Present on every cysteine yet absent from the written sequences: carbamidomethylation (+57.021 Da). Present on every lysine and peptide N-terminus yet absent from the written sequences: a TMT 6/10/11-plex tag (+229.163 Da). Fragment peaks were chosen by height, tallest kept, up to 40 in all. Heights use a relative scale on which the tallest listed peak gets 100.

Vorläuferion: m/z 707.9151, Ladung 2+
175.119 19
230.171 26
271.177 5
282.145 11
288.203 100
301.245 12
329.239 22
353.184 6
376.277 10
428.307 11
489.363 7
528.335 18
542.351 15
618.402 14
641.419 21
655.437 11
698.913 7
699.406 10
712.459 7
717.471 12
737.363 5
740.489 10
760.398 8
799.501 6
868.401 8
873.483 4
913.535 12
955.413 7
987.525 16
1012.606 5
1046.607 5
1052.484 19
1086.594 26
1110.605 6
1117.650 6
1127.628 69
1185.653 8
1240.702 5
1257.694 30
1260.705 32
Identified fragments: y1 +R (175.119), y2 +L (288.203), y7 (760.398), y8 +L (873.483), y9 +N (987.525), y10 +V (1086.594), b1 +V (329.239), b2 +V (428.307), b3 +N (542.351), b4 +L (655.437), b5 +G (712.459), b7 +SN (913.535), b8 +V (1012.606), b9 +D (1127.628), b10 +L (1240.702), y2-NH3 (271.177), b9-NH3 (1110.605), a1 (301.245), prec-H2O++ (698.913), prec-NH3++ (699.406), intact tag (230.171)
Best hit: VVNLGSNVDLR
Match probability: 99%
Explained intensity: 63%
Bond coverage: 9 of 10
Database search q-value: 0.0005
Measured neutral mass: 1413.816 Da
Residues the ladder does not order: S6-N7

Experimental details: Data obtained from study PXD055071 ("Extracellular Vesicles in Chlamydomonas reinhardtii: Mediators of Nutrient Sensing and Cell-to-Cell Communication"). Source species: Chlamydomonas reinhardtii. Sample details: material: extracellular vesicles from culture medium. Protease used: trypsin. Instrument and fragmentation method: Orbitrap Fusion, HCD.